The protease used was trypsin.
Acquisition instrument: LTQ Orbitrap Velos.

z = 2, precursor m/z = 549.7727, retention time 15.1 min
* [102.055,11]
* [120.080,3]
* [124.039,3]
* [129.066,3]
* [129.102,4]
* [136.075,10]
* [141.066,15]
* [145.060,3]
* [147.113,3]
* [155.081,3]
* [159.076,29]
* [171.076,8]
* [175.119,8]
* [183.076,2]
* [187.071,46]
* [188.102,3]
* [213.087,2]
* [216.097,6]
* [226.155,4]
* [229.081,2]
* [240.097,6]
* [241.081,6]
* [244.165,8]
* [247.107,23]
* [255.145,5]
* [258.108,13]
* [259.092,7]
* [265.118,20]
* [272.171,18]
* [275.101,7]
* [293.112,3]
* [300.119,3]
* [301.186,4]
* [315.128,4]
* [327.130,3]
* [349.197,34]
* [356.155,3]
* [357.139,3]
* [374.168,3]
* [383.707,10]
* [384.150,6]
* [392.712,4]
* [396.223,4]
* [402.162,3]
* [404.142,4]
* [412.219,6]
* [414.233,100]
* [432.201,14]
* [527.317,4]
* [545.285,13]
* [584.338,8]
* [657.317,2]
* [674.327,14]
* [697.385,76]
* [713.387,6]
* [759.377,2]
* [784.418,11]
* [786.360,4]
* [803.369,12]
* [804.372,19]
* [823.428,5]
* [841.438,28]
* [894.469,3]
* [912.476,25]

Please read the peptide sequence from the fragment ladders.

A precursor at m/z 549.7727 with charge 2+ means a neutral mass of 1097.531 Da.

y series read C-terminus first; origin at water plus a proton (19.018):
y1 147.113: +128.095 = K
y2 244.165: +97.052 = P
y3 301.186: +57.021 = G
y4 414.233: +113.047 = P(+15.99)
y5 527.317: +113.084 = L/I
y6 584.338: +57.021 = G
y7 697.385: +113.047 = P(+15.99)
y8 784.418: +87.033 = S
y9 841.438: +57.020 = G
y10 912.476: +71.038 = A
Step from the final y ion to the whole peptide (MH+): 186.06 = tentatively W, or A + D, or E + G, order unknown

From a start of one proton (1.007), the b ions read from the N-terminal end:
b? 187.071: +186.064 = tentatively W, or A + D, or E + G, order unknown
b? 258.108: +71.037 = A
b? 315.128: +57.020 = G
b? 402.162: +87.034 = S

What the steps support is {186.064}AGSP[Oxidation]GLP[Oxidation]GPK; they leave the rest open. L stands for leucine or isoleucine, which have the same mass.

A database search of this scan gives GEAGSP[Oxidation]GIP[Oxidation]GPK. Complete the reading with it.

GE weighs 186.064, for the gap of 186.064.
Calculated mass 1097.535 Da; observed 1097.531 Da.

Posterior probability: 90%
Peak annotations: 147.113 y1 | 244.165 y2 | 301.186 y3 | 414.233 y4 | 527.317 y5 | 584.338 y6 | 697.385 y7 | 349.197 y7++ | 784.418 y8 | 392.712 y8++ | 841.438 y9 | 912.476 y10 | 187.071 b2 | 258.108 b3 | 315.128 b4 | 402.162 b5 | 129.102 y1-H2O | 226.155 y2-H2O | 396.223 y4-H2O | 383.707 y8-H2O++ | 823.428 y9-H2O | 412.219 y9-H2O++ | 894.469 y10-H2O | 240.097 b3-H2O | 384.150 b5-H2O | 159.076 a2 | 374.168 a5 | 129.066 int(AG) | 145.060 int(GS) | 155.081 int(GP) | 171.076 int(P[Oxidation]G) | 216.097 int(AGS) | 102.055 imm. E